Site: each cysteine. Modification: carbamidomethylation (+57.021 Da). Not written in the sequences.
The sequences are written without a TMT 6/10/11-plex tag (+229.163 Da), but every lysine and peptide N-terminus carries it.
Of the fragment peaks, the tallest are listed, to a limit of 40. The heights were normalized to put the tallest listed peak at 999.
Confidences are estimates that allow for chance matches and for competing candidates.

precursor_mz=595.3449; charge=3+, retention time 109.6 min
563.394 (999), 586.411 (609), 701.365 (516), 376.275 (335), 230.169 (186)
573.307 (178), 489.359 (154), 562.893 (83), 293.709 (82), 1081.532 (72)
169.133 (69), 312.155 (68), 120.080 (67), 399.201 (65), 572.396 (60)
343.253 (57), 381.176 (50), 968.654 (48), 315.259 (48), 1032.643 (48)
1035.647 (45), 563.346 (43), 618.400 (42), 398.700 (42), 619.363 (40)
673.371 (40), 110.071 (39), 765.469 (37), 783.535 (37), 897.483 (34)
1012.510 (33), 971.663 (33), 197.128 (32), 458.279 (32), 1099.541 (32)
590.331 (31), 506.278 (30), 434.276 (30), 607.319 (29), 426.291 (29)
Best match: DLDQPVDSVPLK (0.99)
Modifications: only the fixed ones | Elemental formula: C74[13C]8H136N16[15N]2O25 | Monoisotopic mass: 1783.0133 Da | Mass error: -0.2 ppm | Matched intensity: 55% | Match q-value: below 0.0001 | Protein match: Cadherin domain-containing protein (CDH16, A0ABI7W4K3) | Position in protein: 815-826 | Measured neutral mass: 1783.013 Da
Peak labels: 376.275 y1; 489.359 y2; 586.411 y3; 293.709 y3^2; 458.279 b2; 573.307 b3; 701.365 b4; 897.483 b6; 1012.510 b7; 1099.541 b8; 1081.532 b8-H2O; 673.371 a4; 169.133 internal PV-CO; 197.128 internal PV; 312.155 internal PVD; 230.169 tag ion

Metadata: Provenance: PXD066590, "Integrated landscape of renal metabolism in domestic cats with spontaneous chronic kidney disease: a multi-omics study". Source species: Felis catus. Sample details: material: kidney cortex. Enzyme used for proteolysis: trypsin. Spectrometer: Orbitrap Fusion Lumos.